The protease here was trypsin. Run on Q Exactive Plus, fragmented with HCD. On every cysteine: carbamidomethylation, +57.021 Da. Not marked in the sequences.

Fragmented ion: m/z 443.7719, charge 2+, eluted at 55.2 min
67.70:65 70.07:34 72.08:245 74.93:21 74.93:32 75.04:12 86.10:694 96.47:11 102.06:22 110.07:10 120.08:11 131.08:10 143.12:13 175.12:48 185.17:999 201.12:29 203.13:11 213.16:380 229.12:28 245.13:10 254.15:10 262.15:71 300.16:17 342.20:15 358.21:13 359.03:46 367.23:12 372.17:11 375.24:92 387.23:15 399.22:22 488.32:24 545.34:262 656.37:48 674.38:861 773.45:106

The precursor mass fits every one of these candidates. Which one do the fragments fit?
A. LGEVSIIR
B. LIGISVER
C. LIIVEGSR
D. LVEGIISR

The answer is D. Matched b and y ion counts: 6 for A, 3 for B, 4 for C and 11 for D.

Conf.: almost certain
Interpreted peaks:
  72.08 immonium V
  86.10 immonium L/I
  102.06 immonium E
  175.12 y1
  185.17 a2
  201.12 int. IS
  213.16 b2
  229.12 int. VE
  245.13 y2-NH3
  262.15 y2
  300.16 int. EGI
  342.20 b3
  358.21 y3-NH3
  375.24 y3
  387.23 y7^2
  399.22 b4
  488.32 y4
  545.34 y5
  656.37 y6-H2O
  674.38 y6
  773.45 y7